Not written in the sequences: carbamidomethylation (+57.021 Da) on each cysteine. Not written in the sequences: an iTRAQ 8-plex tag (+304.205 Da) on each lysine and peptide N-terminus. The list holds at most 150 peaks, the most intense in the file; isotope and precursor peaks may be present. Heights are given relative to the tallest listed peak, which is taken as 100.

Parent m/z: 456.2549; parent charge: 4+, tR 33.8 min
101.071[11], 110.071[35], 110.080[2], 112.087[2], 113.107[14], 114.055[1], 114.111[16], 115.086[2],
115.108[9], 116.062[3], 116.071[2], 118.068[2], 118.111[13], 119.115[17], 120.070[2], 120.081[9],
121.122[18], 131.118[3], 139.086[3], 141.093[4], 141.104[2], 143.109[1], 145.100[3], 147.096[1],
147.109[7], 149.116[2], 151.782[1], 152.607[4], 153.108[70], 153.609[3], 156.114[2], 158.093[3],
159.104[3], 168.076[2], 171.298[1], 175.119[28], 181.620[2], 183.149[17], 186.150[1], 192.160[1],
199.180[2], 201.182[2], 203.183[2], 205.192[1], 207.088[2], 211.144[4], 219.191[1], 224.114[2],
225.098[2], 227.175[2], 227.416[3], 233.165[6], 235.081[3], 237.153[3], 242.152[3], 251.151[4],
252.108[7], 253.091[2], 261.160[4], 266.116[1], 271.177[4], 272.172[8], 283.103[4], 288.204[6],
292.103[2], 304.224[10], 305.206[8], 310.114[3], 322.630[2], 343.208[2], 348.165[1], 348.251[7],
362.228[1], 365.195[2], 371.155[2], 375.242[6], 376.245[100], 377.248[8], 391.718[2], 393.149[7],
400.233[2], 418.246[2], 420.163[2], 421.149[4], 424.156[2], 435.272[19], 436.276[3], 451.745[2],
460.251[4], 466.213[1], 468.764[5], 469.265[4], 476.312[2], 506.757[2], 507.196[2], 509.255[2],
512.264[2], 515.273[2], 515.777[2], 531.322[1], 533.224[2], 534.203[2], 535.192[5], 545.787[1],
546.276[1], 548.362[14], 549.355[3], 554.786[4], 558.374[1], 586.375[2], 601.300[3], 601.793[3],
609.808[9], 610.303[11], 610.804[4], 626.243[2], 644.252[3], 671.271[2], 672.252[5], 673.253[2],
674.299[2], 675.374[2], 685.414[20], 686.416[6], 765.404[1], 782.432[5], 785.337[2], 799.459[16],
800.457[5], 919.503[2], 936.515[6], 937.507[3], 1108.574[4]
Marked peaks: imm(Q) (101.071) | imm(H) (110.071) | imm(R-NH3) (112.087) | reporter (113.107) | reporter (114.111) | reporter (115.108) | reporter (118.111) | reporter (119.115) | reporter (121.122) | y1-NH3 (158.093) | y1 (175.119) | PL-CO internal (183.149) | PL internal (211.144) | HN-CO internal (224.114) | DH-CO internal (225.098) | LF-CO internal (233.165) | LQ internal (242.152) | HL internal (251.151) | HN internal (252.108) | DH internal (253.091) | LF internal (261.160) | y2-NH3 (271.177) | y2 (288.204) | GDH internal (310.114) | y5++ (343.208) | a1 (348.251) | NHL internal (365.195) | b1 (376.245) | b1 isotope (377.248) | y6-NH3++ (391.718) | y6++ (400.233) | y3-NH3 (418.246) | GDHN internal (424.156) | y3 (435.272) | y3 isotope (436.276) | precursor-H2O++++ (451.745) | y7-NH3++ (460.251) | y7++ (468.764) | y7++ isotope (469.265) | b11+++ (512.264) | y4-NH3 (531.322) | y9-H2O++ (545.787) | y9-NH3++ (546.276) | y4 (548.362) | y9++ (554.786) | y10-H2O++ (609.808) | y10-NH3++ (610.303) | y10-NH3++ isotope (610.804) | y5 (685.414) | y5 isotope (686.416) | y6-NH3 (782.432) | y6 (799.459) | y6 isotope (800.457) | y7-NH3 (919.503) | y7 (936.515) | y9 (1108.574)
Best match: APLQGDHNHLFIR
Est. probability: 0.99
Modifications: only the fixed ones | Precursor mass error: -2.6 ppm | Matched intensity: 64% | Bond coverage: 9 of 12 | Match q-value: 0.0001 | Source protein: RNA polymerase-associated protein LEO1 (LEO1, A0A452EKI6) | Protein positions: 464-476 | Organism: Capra hircus | Measured neutral mass: 1820.990 Da

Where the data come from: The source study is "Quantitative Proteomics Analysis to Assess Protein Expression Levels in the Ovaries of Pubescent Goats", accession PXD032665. Sample from Capra hircus. Conditions of this sample: strain: Anhui white goat; material: ovary; itraq mix: prepubertal and pubertal ovaries. Protein digestion was performed with trypsin. MS instrument: Q Exactive HF.